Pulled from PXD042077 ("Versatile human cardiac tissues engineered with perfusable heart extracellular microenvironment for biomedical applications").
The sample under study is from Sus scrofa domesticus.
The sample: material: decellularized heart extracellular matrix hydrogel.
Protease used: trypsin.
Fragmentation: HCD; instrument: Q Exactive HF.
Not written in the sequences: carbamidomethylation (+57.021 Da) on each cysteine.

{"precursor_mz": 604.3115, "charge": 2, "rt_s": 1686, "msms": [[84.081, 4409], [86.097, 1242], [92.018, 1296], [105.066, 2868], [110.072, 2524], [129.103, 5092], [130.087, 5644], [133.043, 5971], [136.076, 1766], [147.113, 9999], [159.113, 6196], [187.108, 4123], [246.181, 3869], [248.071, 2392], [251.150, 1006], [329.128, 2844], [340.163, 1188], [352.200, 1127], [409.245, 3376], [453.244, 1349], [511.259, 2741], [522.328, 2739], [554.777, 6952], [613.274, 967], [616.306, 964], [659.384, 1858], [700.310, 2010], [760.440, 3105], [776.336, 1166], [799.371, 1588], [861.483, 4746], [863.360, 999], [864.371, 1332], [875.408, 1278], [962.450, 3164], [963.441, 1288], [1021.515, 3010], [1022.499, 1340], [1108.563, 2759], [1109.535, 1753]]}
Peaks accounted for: y1 +K (147.113); y2 +V (246.181); y3 +Y (409.245); y4 +L (522.328); y5 +H (659.384); y6 +T (760.440); y7 +T (861.483); y8 +C (1021.515); y8++ (511.259); y9++ +S (554.777); b2 +VS (187.108); b7 (799.371); b8 +Y (962.450); y1-H2O (129.103); y1-NH3 (130.087); b3-H2O (329.128); a2 (159.113); internal SC (248.071); internal HL (251.150); internal TTH (340.163); internal THL (352.200); internal TTHL (453.244); immonium K-NH3 (84.081); immonium L/I (86.097); immonium H (110.072); immonium C(cam) (133.043); immonium Y (136.076)
What it could be:
1. VSCTTHLYVK 0.99
PTMs: only the fixed ones
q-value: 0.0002
Order taken from the database: none